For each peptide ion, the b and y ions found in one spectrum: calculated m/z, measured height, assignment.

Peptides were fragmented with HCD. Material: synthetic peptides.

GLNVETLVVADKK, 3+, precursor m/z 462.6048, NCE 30
• 147.113 (100) (y1)
• 171.113 (76) (b2)
• 275.208 (36) (y2)
• 285.156 (26) (b3)
• 390.235 (30) (y3)
• 461.272 (55) (y4)
• 551.329 (32) (y10++)
• 560.340 (75) (y5)
• 608.351 (53) (y11++)
• 659.409 (64) (y6)
• 772.493 (31) (y7)
• 873.540 (61) (y8)
• 1002.583 (81) (y9)

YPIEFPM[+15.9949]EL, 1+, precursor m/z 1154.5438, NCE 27
• 261.123 (3) (b2)
• 374.207 (2) (b3)
• 408.180 (3) (y3)
• 503.250 (12) (b4)
• 505.233 (100) (y4)
• 650.318 (53) (b5)
• 652.301 (32) (y5)
• 747.371 (4) (b6)
• 781.344 (5) (y6)
• 894.407 (5) (b7)
• 894.428 (5) (y7)
• 991.480 (6) (y8)
• 1023.449 (12) (b8)

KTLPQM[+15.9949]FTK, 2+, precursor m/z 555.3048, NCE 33
• 147.113 (13) (y1)
• 230.150 (14) (b2)
• 248.160 (11) (y2)
• 284.676 (2) (b5++)
• 343.234 (13) (b3)
• 358.194 (3) (b6++)
• 384.191 (15) (y6++)
• 395.229 (10) (y3)
• 440.733 (3) (y7++)
• 482.252 (2) (b8++)
• 542.264 (13) (y4)
• 568.345 (3) (b5)
• 670.323 (7) (y5)
• 715.381 (4) (b6)
• 767.376 (100) (y6)
• 862.449 (4) (b7)
• 880.460 (28) (y7)
• 963.497 (5) (b8)
• 981.507 (23) (y8)

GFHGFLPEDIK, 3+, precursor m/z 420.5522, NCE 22
• 147.113 (4) (y1)
• 205.097 (1) (b2)
• 260.197 (23) (y2)
• 273.627 (1) (b5++)
• 301.163 (56) (y5++)
• 330.169 (5) (b6++)
• 357.705 (1) (y6++)
• 375.224 (6) (y3)
• 378.695 (3) (b7++)
• 399.178 (4) (b4)
• 443.216 (1) (b8++)
• 500.730 (1) (b9++)
• 504.266 (11) (y4)
• 528.280 (1) (y9++)
• 546.246 (23) (b5)
• 601.319 (100) (y5)
• 659.330 (25) (b6)
• 714.403 (1) (y6)

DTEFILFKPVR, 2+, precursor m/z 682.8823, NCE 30
• 175.119 (13) (y1)
• 217.082 (11) (b2)
• 346.124 (42) (b3)
• 371.240 (31) (y3)
• 380.247 (6) (y6++)
• 436.789 (12) (y7++)
• 493.193 (46) (b4)
• 499.335 (26) (y4)
• 510.324 (25) (y8++)
• 546.292 (8) (b9++)
• 574.845 (20) (y9++)
• 606.277 (21) (b5)
• 625.369 (10) (y10++)
• 646.404 (68) (y5)
• 719.361 (9) (b6)
• 759.488 (100) (y6)
• 866.429 (3) (b7)
• 872.572 (48) (y7)
• 1019.640 (22) (y8)
• 1148.683 (5) (y9)

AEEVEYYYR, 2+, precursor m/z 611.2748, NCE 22
• 175.119 (7) (y1)
• 201.087 (91) (b2)
• 330.130 (64) (b3)
• 332.658 (1) (y4++)
• 338.182 (19) (y2)
• 397.179 (2) (y5++)
• 429.198 (27) (b4)
• 446.714 (2) (y6++)
• 501.246 (33) (y3)
• 511.235 (13) (y7++)
• 558.241 (14) (b5)
• 575.756 (6) (y8++)
• 664.309 (58) (y4)
• 721.304 (6) (b6)
• 793.352 (100) (y5)
• 884.367 (3) (b7)
• 892.420 (59) (y6)
• 1021.463 (76) (y7)
• 1047.431 (1) (b8)
• 1150.505 (1) (y8)

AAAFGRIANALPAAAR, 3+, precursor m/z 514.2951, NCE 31
• 143.081 (16) (b2)
• 175.119 (5) (y1)
• 214.119 (7) (b3)
• 243.145 (22) (y5++)
• 246.156 (1) (y2)
• 287.658 (1) (b6++)
• 299.687 (1) (y6++)
• 317.193 (3) (y3)
• 361.187 (1) (b4)
• 379.719 (1) (b8++)
• 388.230 (7) (y4)
• 436.741 (9) (b9++)
• 472.259 (5) (b10++)
• 485.283 (100) (y5)
• 562.338 (1) (y11++)
• 574.310 (1) (b6)
• 590.849 (12) (y12++)
• 598.367 (3) (y6)
• 664.383 (19) (y13++)
• 669.404 (2) (y7)
• 687.394 (1) (b7)
• 699.902 (33) (y14++)
• 735.420 (3) (y15++)
• 758.431 (2) (b8)
• 783.447 (1) (y8)
• 854.484 (1) (y9)
• 872.474 (5) (b9)
• 943.511 (15) (b10)
• 967.568 (1) (y10)
• 1056.595 (3) (b11)
• 1153.648 (1) (b12)
• 1224.685 (1) (b13)

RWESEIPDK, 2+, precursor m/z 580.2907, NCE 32
• 147.113 (29) (y1)
• 262.140 (21) (y2)
• 343.188 (1) (b2)
• 344.656 (1) (b5++)
• 359.193 (100) (y3)
• 401.198 (1) (b6++)
• 409.201 (1) (y7++)
• 449.725 (1) (b7++)
• 559.262 (3) (b4)
• 601.319 (1) (y5)
• 688.305 (88) (b5)
• 801.389 (68) (b6)
• 817.394 (1) (y7)
• 898.442 (1) (b7)
• 1003.473 (1) (y8)
• 1013.469 (16) (b8)

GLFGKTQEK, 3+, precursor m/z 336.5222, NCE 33
• 147.113 (54) (y1)
• 171.113 (19) (b2)
• 253.134 (2) (y4++)
• 276.155 (35) (y2)
• 317.182 (13) (y5++)
• 345.693 (28) (y6++)
• 404.214 (16) (y3)
• 419.227 (18) (y7++)
• 505.262 (100) (y4)
• 633.357 (20) (y5)
• 690.378 (82) (y6)

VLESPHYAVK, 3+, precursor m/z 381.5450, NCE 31
• 147.113 (91) (y1)
• 213.160 (29) (b2)
• 246.181 (25) (y2)
• 309.174 (58) (y5++)
• 317.218 (19) (y3)
• 357.700 (100) (y6++)
• 401.216 (51) (y7++)
• 465.738 (15) (y8++)
• 480.282 (61) (y4)
• 522.280 (15) (y9++)
• 617.341 (54) (y5)
• 714.393 (87) (y6)
• 801.425 (57) (y7)
• 897.446 (6) (b8)
• 930.468 (24) (y8)

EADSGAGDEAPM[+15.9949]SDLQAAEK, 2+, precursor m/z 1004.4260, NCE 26
• 147.113 (4) (y1)
• 201.087 (1) (b2)
• 276.155 (8) (y2)
• 316.114 (2) (b3)
• 347.193 (13) (y3)
• 403.146 (2) (b4)
• 418.230 (16) (y4)
• 460.167 (4) (b5)
• 531.205 (12) (b6)
• 546.288 (8) (y5)
• 553.263 (3) (y10++)
• 588.226 (7) (b7)
• 588.782 (1) (y11++)
• 659.372 (6) (y6)
• 703.253 (12) (b8)
• 739.327 (2) (y14++)
• 774.399 (4) (y7)
• 774.846 (3) (y15++)
• 803.357 (9) (y16++)
• 832.296 (15) (b9)
• 846.873 (12) (y17++)
• 861.431 (8) (y8)
• 903.333 (34) (b10)
• 939.905 (1) (y19++)
• 1000.385 (1) (b11)
• 1008.467 (2) (y9)
• 1105.519 (100) (y10)
• 1147.421 (2) (b12)
• 1176.557 (29) (y11)
• 1305.599 (10) (y12)
• 1349.480 (2) (b14)
• 1420.626 (5) (y13)
• 1462.564 (1) (b15)
• 1477.647 (16) (y14)
• 1548.685 (3) (y15)
• 1590.622 (1) (b16)
• 1605.706 (2) (y16)
• 1661.660 (1) (b17)
• 1732.697 (1) (b18)

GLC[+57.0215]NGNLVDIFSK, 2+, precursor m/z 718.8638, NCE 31
• 147.113 (23) (y1)
• 171.113 (23) (b2)
• 234.145 (68) (y2)
• 331.143 (31) (b3)
• 381.213 (100) (y3)
• 494.297 (46) (y4)
• 502.208 (3) (b5)
• 609.324 (94) (y5)
• 633.811 (12) (y11++)
• 708.393 (92) (y6)
• 729.335 (3) (b7)
• 821.477 (55) (y7)
• 935.520 (33) (y8)
• 992.541 (67) (y9)
• 1106.584 (67) (y10)
• 1266.615 (23) (y11)

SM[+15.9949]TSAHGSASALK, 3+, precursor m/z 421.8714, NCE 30
• 147.113 (98) (y1)
• 235.075 (28) (b2)
• 260.197 (23) (y2)
• 316.129 (3) (b6++)
• 331.234 (4) (y3)
• 336.122 (3) (b3)
• 385.711 (80) (y8++)
• 418.266 (9) (y4)
• 421.230 (52) (y9++)
• 464.746 (44) (y10++)
• 489.303 (9) (y5)
• 515.270 (77) (y11++)
• 576.335 (13) (y6)
• 588.788 (12) (y12++)
• 633.357 (100) (y7)
• 770.416 (22) (y8)
• 841.453 (5) (y9)
• 928.485 (4) (y10)

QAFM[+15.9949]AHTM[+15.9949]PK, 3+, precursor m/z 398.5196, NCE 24
• 147.113 (13) (y1)
• 244.166 (14) (y2)
• 350.676 (25) (y6++)
• 424.194 (67) (y7++)
• 492.249 (27) (y4)
• 497.728 (100) (y8++)
• 533.246 (25) (y9++)
• 700.345 (20) (y6)